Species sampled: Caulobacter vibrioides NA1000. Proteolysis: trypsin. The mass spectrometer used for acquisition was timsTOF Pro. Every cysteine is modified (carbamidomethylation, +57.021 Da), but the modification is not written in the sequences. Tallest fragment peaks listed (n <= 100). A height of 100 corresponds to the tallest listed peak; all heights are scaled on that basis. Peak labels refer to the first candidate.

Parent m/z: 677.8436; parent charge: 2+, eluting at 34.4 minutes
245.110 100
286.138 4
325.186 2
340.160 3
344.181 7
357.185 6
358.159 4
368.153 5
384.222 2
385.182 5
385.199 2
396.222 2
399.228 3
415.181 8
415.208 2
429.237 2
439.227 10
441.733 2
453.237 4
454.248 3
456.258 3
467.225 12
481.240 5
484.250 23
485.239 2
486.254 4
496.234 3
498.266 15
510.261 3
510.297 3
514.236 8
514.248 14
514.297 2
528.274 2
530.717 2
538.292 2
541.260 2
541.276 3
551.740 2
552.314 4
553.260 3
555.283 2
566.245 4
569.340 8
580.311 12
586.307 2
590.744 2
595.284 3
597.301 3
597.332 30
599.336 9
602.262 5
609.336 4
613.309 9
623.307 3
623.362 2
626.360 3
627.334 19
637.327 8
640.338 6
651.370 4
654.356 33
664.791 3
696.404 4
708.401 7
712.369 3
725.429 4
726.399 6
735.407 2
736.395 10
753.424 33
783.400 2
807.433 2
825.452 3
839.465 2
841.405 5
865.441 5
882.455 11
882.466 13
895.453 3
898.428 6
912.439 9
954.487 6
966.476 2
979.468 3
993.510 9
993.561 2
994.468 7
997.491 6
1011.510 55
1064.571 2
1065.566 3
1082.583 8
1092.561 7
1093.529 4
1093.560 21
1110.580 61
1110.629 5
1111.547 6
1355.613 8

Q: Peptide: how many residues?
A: Length: 14 residues.

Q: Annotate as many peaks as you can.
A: y2 245.11; y3 344.18; y5 602.26; b5 385.18; b6 484.25; b7 597.33; b8 654.36; b9 753.42; b10 882.47; b11 1011.51; b12 1110.58; b5-NH3 368.15; b6-NH3 467.23; b7-NH3 580.31; b8-NH3 637.33; b9-H2O 735.41; b9-NH3 736.40; b10-NH3 865.44; b11-H2O 993.51; b11-NH3 994.47; b12-H2O 1092.56; b12-NH3 1093.56; a5 357.19; a6 456.26; a7 569.34; a8 626.36; a9 725.43; a12 1082.58; internal GVE 286.14; internal VEE 358.16; internal GNVI 384.22; internal GVEE 415.18

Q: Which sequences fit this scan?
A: VGGGNVIGVEEVPE
Probability: 99%
Also possible: none in contention